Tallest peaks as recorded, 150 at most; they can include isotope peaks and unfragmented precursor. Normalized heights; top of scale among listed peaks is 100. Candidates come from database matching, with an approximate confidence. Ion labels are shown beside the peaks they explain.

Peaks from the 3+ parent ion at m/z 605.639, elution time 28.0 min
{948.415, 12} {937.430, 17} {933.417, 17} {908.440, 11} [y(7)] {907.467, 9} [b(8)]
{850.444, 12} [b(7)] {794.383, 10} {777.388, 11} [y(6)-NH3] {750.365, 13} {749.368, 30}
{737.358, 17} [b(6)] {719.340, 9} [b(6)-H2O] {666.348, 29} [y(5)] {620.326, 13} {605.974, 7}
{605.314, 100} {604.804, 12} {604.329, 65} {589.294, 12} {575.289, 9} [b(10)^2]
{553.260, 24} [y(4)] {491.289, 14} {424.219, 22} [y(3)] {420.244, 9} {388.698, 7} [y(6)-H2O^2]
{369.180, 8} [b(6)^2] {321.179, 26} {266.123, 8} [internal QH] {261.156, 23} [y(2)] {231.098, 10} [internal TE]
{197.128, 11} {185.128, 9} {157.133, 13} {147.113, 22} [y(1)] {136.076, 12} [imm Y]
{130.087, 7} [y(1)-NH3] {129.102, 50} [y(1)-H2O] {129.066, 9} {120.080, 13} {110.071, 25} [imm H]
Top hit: LQHQTELGNQLEYNK
Confidence: very high, 99%
Modifications: none
Chemical formula: C78H123N23O27
Calculated mass: 1813.8959 Da
Intensity explained: 44%
Bonds covered: 8 of 14
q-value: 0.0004
Measured neutral mass: 1813.895 Da

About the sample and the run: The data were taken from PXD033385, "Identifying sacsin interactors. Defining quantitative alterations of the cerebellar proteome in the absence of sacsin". The study's record names Homo sapiens and Mus musculus. The sample: strain: C57BL/6; material: cerebellum; genotype: Sacs knockout; extract: whole tissue lysate (8 M urea); method: Orbitrap Exploris 480. The digesting enzyme was trypsin. Fragmentation | HCD.